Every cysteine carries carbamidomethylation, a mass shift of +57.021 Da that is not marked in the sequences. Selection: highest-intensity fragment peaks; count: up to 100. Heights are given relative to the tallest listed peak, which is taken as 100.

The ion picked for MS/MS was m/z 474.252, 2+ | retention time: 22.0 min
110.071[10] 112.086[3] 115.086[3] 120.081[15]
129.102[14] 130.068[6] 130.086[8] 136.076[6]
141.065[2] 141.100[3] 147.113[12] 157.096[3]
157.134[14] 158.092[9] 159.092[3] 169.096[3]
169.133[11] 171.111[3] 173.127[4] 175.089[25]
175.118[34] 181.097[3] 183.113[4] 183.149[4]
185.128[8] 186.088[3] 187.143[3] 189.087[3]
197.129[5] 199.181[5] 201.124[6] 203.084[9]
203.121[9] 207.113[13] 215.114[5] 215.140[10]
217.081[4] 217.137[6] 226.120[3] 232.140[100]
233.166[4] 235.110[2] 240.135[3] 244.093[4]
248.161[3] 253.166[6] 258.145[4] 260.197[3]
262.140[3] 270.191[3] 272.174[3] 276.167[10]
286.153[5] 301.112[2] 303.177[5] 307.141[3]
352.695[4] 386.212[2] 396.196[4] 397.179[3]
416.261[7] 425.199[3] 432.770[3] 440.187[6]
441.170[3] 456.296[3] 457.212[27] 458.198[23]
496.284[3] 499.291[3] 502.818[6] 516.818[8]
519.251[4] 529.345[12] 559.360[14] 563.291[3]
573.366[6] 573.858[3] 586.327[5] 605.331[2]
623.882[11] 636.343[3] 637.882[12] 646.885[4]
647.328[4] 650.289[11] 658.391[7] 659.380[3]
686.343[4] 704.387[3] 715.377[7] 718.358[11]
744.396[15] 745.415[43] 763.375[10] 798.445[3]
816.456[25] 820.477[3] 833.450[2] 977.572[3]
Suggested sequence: MASELLQR (very strong, 99%)
Mods: none | Monoisotopic mass: 946.4906 Da | Cleavages seen: 7 of 7 | Protein: glucuronosyltransferase (UGT1A6, A0AAA9T4Q6) | Taxon: Bos taurus | Order not shown by the fragments: none
Fragment annotation: 112.086 -> R-NH3 immonium; 158.092 -> y1-NH3; 175.089 -> a2; 175.118 -> y1; 203.084 -> b2; 286.153 -> y2-NH3; 303.177 -> y2; 416.261 -> y3; 529.345 -> y4; 658.391 -> y5; 745.415 -> y6; 798.445 -> y7-H2O; 816.456 -> y7

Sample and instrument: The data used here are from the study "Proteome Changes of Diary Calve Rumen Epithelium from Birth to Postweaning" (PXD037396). The sample is from Bos taurus. Conditions of this sample: strain: Holstein; material: rumen epithelium. The digest was prepared with trypsin. For these measurements the instrument was Q Exactive HF and fragmentation was done by HCD.